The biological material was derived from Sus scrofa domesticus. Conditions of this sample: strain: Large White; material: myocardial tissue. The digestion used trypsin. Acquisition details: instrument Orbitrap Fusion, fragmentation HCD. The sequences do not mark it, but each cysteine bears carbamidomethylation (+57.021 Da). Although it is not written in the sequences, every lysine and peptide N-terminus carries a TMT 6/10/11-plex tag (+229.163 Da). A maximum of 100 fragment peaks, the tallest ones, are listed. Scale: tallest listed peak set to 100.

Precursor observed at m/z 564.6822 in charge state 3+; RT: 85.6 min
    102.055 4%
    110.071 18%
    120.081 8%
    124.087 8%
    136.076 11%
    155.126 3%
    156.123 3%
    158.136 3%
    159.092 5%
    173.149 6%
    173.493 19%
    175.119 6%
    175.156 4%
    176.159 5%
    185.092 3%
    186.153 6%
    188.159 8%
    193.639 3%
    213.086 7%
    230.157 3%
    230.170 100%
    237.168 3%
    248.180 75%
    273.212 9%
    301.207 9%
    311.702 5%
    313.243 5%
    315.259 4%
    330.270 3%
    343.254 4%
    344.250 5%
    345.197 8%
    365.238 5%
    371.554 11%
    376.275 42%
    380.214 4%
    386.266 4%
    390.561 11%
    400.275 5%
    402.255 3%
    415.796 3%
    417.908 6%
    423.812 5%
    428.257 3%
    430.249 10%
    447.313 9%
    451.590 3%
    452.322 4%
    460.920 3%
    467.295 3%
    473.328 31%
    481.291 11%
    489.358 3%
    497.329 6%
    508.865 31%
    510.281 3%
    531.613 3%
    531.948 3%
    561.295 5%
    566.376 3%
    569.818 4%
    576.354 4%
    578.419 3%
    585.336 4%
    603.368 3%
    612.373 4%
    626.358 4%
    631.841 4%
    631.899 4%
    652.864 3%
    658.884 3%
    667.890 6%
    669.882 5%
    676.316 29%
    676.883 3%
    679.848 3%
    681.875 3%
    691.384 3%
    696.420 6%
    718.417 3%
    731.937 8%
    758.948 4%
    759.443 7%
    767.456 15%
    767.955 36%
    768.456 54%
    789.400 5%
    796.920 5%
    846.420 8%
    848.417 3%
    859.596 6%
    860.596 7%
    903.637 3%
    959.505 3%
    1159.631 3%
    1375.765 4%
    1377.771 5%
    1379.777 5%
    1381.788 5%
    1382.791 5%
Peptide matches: {"AEMDLGLKK": "99%"}
Elemental formula: C67[13C]12H137N14[15N]3O20S
Mass error: -0.7 ppm
Cleavages seen: 8 of 8
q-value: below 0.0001
What each peak is: 230.170 cleaved tag, 376.275 y1, 508.865 y5²⁺, 676.316 b4, 430.249 b2, 273.212 a1, 301.207 b1, 846.420 b6, 696.420 y8²⁺, 789.400 b5, 423.812 y3²⁺, 561.295 b3, 452.322 y4²⁺, 631.899 y7²⁺, 102.055 Imm-E, 903.637 y4, 658.884 b8²⁺, 959.505 b7, 402.255 a2, 566.376 y6²⁺